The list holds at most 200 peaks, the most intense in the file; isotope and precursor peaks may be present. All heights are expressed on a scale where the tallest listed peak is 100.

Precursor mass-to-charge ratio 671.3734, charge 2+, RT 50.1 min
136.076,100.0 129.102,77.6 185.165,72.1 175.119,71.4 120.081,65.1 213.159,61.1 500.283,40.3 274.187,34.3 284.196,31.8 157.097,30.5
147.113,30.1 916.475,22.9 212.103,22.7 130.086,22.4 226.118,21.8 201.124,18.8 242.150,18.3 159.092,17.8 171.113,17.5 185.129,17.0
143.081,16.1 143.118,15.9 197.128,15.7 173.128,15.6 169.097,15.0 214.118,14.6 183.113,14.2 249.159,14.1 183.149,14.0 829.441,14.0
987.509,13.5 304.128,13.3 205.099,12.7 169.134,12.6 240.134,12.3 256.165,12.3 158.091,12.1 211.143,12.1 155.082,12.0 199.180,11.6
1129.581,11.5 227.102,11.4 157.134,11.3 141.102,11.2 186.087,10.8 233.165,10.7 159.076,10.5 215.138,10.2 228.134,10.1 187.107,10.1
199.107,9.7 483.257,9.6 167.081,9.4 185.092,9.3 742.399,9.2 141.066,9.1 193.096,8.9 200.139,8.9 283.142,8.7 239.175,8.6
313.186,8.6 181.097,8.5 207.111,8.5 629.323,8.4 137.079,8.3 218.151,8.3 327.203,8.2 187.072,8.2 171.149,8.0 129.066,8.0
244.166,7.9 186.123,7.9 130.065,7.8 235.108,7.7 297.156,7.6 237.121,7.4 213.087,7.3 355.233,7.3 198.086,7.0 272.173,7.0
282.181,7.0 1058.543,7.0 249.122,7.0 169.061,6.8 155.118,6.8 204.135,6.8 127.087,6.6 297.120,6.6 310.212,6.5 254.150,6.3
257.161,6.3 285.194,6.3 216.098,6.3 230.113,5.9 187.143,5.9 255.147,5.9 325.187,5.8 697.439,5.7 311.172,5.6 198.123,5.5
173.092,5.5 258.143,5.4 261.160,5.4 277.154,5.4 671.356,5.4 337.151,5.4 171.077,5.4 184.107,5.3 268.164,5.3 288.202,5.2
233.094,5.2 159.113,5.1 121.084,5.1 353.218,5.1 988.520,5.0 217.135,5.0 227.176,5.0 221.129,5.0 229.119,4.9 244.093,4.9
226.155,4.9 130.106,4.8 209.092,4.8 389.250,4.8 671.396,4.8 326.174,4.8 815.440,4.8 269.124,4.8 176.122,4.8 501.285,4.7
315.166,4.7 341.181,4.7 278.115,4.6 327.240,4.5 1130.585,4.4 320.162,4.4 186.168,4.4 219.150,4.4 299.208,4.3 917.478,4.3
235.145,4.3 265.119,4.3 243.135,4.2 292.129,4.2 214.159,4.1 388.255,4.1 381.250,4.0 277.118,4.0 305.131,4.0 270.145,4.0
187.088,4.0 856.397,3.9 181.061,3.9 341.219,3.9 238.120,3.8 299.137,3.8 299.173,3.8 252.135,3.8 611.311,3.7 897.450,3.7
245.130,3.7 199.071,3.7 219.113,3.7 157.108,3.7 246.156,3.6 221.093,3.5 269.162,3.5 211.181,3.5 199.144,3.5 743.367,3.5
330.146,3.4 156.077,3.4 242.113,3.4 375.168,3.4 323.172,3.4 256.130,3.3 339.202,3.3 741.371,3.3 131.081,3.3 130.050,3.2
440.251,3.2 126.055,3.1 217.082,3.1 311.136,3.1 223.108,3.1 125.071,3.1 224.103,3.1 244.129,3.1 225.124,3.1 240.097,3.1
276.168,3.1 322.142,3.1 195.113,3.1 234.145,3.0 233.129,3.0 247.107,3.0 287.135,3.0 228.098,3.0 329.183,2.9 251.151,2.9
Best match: VLAAASSLEPEVR (confidence 99%)
Modifications: none; Calculated monoisotopic mass: 1340.7300 Da; Backbone bonds with an ion: 9 of 12; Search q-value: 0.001; Neutral mass: 1340.732 Da; Residues whose order the peaks leave open: V1-L2, S7-L8, P10-E11
Fragment assignments: 185.17 a2, 175.12 y1, 213.16 b2, 500.28 y4, 274.19 y2, 284.20 b3, 916.48 y8, 212.10 int. AAS-H2O, 214.12 int. AAA, 829.44 y7, 987.51 y9, 256.17 int. LAA, 158.09 y1-NH3, 1129.58 y11, 483.26 y4-NH3, 629.32 y5, 327.20 int. LAAA, 355.23 b4, 1058.54 y10, 257.16 y2-NH3, 230.11 int. AAS, 988.52 y9 isotope, 176.12 y1 isotope, 501.29 y4 isotope, 327.24 a4, 1130.59 y11 isotope, 186.17 a2 isotope, 917.48 y8 isotope, 611.31 y5-H2O, 157.11 y1-H2O

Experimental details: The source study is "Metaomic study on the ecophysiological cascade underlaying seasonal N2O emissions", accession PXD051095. Bead-beating in TEAB/NaDOC/B-PER, TCA precipitation, urea, DTT/IAA, trypsin digestion, HLB SPE; nanoLC C18 150-min gradient on Q Exactive Plus, DDA top10 HCD. Sample details: organism: wastewater treatment plant microbial community; extract: total protein, tryptic peptides. Proteins were subjected to digestion with trypsin. Setup: Q Exactive Plus, HCD.